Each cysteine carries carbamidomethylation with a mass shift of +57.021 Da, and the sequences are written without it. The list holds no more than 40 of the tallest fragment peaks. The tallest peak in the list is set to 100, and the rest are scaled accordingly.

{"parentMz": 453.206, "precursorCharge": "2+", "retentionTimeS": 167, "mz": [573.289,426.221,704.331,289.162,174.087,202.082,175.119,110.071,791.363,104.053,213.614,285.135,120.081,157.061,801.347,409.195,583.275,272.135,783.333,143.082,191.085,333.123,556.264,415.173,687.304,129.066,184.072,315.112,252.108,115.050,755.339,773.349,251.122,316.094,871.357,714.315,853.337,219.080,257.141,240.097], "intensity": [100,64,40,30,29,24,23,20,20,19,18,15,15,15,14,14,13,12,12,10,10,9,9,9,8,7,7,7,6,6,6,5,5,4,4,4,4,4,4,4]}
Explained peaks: y1 (175.119), y2 (289.162), y3 (426.221), y4 (573.289), y5 (704.331), y6 (791.363), b2 (202.082), b3 (333.123), y2-17 (272.135), y3-17 (409.195), y4-17 (556.264), y5-17 (687.304), y6-18 (773.349), b2-18 (184.072), b3-18 (315.112), b3-17 (316.094), a2 (174.087), internal-SM-28 (191.085), internal-SM (219.080), internal-HN (252.108), internal-FH-28 (257.141), internal-FH (285.135), M immonium (104.053), H immonium (110.071), F immonium (120.081)
Putative peptide: NSMFHNR 0.99
Mods: none | Formula: C37H56N14O11S | Intensity explained: 79% | Bonds covered: 6 of 6 | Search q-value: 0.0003 | Measured neutral mass: 904.397 Da | Residues whose order the peaks leave open: none

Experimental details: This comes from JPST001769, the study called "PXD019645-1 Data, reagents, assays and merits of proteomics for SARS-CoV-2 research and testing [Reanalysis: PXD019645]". The peptides result from digestion with trypsin. Note that the instrument was Orbitrap Fusion Lumos.